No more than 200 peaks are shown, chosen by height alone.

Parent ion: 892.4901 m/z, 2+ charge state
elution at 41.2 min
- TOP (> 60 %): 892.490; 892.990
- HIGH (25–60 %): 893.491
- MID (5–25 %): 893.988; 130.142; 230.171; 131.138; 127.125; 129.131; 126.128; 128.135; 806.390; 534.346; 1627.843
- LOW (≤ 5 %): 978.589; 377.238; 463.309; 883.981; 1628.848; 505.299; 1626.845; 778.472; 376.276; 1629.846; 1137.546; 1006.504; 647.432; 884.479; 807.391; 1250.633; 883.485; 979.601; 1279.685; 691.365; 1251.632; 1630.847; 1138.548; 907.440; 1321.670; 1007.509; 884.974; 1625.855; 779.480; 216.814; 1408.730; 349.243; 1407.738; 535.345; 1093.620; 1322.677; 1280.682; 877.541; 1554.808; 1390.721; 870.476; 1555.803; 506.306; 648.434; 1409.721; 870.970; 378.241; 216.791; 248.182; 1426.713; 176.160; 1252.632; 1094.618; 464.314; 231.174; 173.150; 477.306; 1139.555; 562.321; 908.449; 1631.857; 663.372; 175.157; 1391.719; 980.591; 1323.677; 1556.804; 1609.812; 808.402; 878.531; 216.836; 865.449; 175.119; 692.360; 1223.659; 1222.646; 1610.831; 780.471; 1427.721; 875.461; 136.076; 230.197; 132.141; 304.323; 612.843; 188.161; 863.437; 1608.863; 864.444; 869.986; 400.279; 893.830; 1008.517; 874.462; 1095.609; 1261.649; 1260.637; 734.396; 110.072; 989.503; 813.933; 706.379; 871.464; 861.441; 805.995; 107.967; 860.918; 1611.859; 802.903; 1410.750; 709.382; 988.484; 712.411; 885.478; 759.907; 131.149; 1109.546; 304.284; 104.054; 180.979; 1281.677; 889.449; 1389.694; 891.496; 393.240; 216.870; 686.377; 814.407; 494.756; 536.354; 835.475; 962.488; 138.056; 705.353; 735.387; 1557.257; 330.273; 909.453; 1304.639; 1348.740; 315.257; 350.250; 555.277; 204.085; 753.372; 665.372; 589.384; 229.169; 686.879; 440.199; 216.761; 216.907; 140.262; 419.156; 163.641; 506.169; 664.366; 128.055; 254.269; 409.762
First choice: (+229.16)-FQGEDTVMIASK(+229.16)
Confidence in the match: 0.99
PTMs: a TMT 6/10/11-plex tag on the N-terminus and a TMT 6/10/11-plex tag on K12 | Mass error: +3.6 ppm | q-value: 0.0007 | Source protein: Kinesin-1 heavy chain (Kif5b, Q2PQA9) | Location: 33-44 | Neutral mass: 1782.966 Da | Order taken from the database: none
Fragment matches:
| m/z | ion |
|---|---|
| 376.276 | y1 |
| 463.309 | y2 |
| 534.346 | y3 |
| 647.432 | y4 |
| 778.472 | y5 |
| 877.541 | y6 |
| 978.589 | y7 |
| 1093.620 | y8 |
| 1279.685 | y10 |
| 1407.738 | y11 |
| 377.238 | b1 |
| 505.299 | b2 |
| 562.321 | b3 |
| 691.365 | b4 |
| 806.390 | b5 |
| 907.440 | b6 |
| 1006.504 | b7 |
| 1137.546 | b8 |
| 1250.633 | b9 |
| 1321.670 | b10 |
| 1390.721 | y11-NH3 |
| 1304.639 | b10-NH3 |
| 349.243 | a1 |
| 477.306 | a2 |
| 663.372 | a4 |
| 1109.546 | a8 |
| 1222.646 | a9 |
| 883.485 | prec-H2O++ |
| 883.981 | prec-NH3++ |
| 892.490 | prec++ |
| 104.054 | Imm-M |
| 230.171 | whole tag |
| 126.128 | reporter |
| 127.125 | reporter |
| 128.135 | reporter |
| 129.131 | reporter |
| 130.142 | reporter |
| 131.138 | reporter |
| 131.149 | reporter |
| 132.141 | reporter isotope |
| 231.174 | whole tag isotope |
| 350.250 | a1 isotope |
| 378.241 | b1 isotope |
| 464.314 | y2 isotope |
| 506.306 | b2 isotope |
| 535.345 | y3 isotope |
| 536.354 | y3 2nd isotope |
| 648.434 | y4 isotope |
| 779.480 | y5 isotope |
| 807.391 | b5 isotope |
| 808.402 | b5 2nd isotope |
| 884.479 | prec-NH3++ isotope |
| 884.974 | prec-NH3++ 2nd isotope |
| 885.478 | prec-NH3++ 3rd isotope |
| 892.990 | prec++ isotope |
| 893.491 | prec++ 2nd isotope |
| 893.988 | prec++ 3rd isotope |
| 908.449 | b6 isotope |
| 909.453 | b6 2nd isotope |
| 979.601 | y7 isotope |
| 1007.509 | b7 isotope |
| 1008.517 | b7 2nd isotope |
| 1094.618 | y8 isotope |
| 1138.548 | b8 isotope |
| 1139.555 | b8 2nd isotope |
| 1223.659 | a9 isotope |
| 1251.632 | b9 isotope |
| 1252.632 | b9 2nd isotope |
| 1280.682 | y10 isotope |
| 1281.677 | y10 2nd isotope |
| 1322.677 | b10 isotope |
| 1323.677 | b10 2nd isotope |
| 1391.719 | y11-NH3 isotope |
| 1408.730 | y11 isotope |

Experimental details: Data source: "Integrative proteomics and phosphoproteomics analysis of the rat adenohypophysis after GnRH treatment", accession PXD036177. The sample was sourced from Rattus norvegicus. Sample conditions: material: adenohypophysis; multiplexed conditions: negative control and GnRH (gonadorelin) treated. Proteins were subjected to digestion with trypsin. Instrument and fragmentation method: Q Exactive HF, HCD.